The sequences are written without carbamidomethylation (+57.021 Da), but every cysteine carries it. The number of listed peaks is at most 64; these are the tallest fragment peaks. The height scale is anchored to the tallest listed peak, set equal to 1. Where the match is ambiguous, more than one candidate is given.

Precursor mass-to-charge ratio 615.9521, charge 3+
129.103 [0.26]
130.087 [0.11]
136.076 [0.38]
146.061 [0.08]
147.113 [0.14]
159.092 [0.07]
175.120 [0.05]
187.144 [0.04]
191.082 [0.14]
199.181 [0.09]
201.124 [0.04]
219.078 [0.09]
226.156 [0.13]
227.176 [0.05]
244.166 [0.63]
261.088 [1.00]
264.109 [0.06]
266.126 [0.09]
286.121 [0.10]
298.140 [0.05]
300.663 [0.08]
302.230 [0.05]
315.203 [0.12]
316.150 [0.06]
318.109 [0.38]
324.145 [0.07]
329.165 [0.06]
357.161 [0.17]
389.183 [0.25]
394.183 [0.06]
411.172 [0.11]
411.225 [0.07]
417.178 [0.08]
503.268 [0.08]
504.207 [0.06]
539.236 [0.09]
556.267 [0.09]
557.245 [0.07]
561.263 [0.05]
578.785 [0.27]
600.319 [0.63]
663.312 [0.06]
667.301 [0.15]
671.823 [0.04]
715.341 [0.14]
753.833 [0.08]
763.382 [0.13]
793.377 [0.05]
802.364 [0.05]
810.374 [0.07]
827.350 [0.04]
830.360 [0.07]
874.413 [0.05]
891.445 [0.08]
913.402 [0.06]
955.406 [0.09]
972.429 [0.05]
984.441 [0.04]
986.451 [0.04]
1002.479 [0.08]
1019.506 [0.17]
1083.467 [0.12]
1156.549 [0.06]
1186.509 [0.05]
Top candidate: YN[Ammonia-loss]GVSWHQQYPGMAPK
Chance of being right: 75%
Peak identities: y1-H2O (129.10) | y1-NH3 (130.09) | imm(Y) (136.08) | y1 (147.11) | imm(W) (159.09) | y2-H2O (226.16) | y2 (244.17) | b2 (261.09) | int. HQ (266.13) | int. PGM (286.12) | y6 2+ (300.66) | y3 (315.20) | b3 (318.11) | int. WH (324.15) | int. PGMA (357.16) | a4 (389.18) | int. HQQ (394.18) | b4 (417.18) | y5 (503.27) | b5 (504.21) | int. SWHQ (539.24) | int. HQQY (557.25) | y10 2+ (578.79) | y6 (600.32) | y11-NH3 2+ (663.31) | y11 2+ (671.82) | y12 2+ (715.34) | y7 (763.38) | y14 2+ (793.38) | b7 (827.35) | y8-NH3 (874.41) | y8 (891.45) | b8 (955.41) | y9-NH3 (1002.48) | y9 (1019.51) | b9 (1083.47) | y10 (1156.55)

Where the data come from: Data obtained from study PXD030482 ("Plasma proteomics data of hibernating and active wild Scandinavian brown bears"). This sample is of Ursus arctos arctos origin. The sample: material: blood plasma (EDTA); extract: 50K MWCO filter permeate. Proteolysis was carried out with trypsin. Run on Q Exactive HF, fragmented with HCD.